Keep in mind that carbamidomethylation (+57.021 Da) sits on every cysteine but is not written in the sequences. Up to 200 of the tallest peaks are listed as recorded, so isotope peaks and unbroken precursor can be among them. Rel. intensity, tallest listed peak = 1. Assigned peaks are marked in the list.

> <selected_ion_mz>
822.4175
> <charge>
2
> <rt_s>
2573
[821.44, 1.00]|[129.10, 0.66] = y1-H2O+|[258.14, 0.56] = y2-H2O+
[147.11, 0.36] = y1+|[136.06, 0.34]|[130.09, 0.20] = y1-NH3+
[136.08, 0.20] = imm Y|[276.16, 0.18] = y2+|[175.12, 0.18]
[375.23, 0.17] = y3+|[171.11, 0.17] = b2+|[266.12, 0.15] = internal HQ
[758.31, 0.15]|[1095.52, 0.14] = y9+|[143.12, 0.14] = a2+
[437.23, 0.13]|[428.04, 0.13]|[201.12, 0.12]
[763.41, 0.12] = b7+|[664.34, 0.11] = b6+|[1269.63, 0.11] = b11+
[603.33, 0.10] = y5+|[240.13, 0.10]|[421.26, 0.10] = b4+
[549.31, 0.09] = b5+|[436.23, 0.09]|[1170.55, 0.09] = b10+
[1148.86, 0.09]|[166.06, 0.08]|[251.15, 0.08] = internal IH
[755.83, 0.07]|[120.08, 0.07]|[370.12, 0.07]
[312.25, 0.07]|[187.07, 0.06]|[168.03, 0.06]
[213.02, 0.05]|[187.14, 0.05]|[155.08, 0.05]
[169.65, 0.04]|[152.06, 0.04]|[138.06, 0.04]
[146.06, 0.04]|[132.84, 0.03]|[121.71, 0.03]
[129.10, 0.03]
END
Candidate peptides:
- AVIHQDVYDEVVEK (secure, 99%)
Mods: none | Calculated monoisotopic mass: 1642.8203 Da | Precursor error: +0.1 ppm | Share of listed intensity explained: 54% | Bond coverage: 10 of 13 | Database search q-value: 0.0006 | Precursor neutral mass: 1642.820 Da

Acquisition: Experimental condition: organism: Bacillus sp. The digest was prepared with trypsin.